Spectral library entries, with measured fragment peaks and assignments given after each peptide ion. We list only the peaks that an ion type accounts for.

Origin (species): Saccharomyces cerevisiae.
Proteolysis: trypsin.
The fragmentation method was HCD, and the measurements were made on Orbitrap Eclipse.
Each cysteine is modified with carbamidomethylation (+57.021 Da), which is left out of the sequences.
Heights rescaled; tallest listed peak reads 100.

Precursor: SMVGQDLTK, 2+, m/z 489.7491
  191.084 60 "a2"
  219.079 28 "b2"
  230.150 9 "y2-H2O"
  248.160 57 "y2"
  301.114 7 "int(GQD)"
  361.244 5 "y3"
  380.711 4 "y7^2"
  400.183 5 "int(VGQD)"
  476.267 5 "y4"
  604.329 6 "y5"
  661.350 73 "y6"
  760.419 100 "y7"
How sure: 0.99